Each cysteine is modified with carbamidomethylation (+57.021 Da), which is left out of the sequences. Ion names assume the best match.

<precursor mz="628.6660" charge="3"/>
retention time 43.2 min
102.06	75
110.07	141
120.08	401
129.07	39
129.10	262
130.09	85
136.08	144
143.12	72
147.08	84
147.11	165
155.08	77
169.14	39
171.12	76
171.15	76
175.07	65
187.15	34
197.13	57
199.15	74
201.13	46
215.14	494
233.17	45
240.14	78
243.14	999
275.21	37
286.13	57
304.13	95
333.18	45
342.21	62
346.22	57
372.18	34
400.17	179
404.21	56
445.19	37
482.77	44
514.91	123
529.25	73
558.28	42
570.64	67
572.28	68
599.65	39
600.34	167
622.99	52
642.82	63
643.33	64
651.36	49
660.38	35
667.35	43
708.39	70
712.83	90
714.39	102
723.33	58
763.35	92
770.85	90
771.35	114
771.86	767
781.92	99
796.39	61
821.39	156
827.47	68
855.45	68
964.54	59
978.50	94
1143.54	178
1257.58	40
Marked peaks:
y1 +K: 147.11
y3 +GE: 333.18
y6 +PVA: 600.34
y7 +N: 714.39
y8 +L: 827.47
y9 +H: 964.54
y9++: 482.77
y12++ +HTV: 651.36
y13++ +N: 708.39
y14++ +F: 781.92
y15++ +F: 855.45
y15+++: 570.64
y16+++ +S: 599.65
b2 +SS: 175.07
b9++: 529.25
b11++ +LN: 642.82
y1-H2O: 129.10
y1-NH3: 130.09
b3-H2O: 304.13
b15-NH3++: 796.39
a2: 147.08
p-NH3+++: 622.99
internal-AG: 129.07
internal-VA-CO: 143.12
internal-PV-CO: 169.14
internal-VA: 171.12
internal-PV: 197.13
internal-TV: 201.13
immonium E: 102.06
immonium H: 110.07
immonium F: 120.08
b11++ isotope: 643.33
Ranked matches: {"SSFFNHTVHLNPVAGEK": "90%"}
Monoisotopic mass: 1882.9326 Da
Mass error: +23.1 ppm
Bond coverage: 11 of 16
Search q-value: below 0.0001
Observed mass: 1882.976 Da

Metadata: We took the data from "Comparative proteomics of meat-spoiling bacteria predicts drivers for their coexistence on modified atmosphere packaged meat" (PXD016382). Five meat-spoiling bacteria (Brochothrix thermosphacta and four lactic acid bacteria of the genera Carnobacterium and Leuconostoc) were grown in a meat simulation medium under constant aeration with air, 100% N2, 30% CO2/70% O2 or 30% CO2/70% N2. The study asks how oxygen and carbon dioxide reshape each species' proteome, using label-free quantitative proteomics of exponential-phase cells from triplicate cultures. The sample: material: bacterial cells; medium: meat simulation medium; time: exponential growth phase. The protein sample was treated with trypsin for digestion. Peptides were fragmented with HCD and the spectra were recorded on Q Exactive HF-X.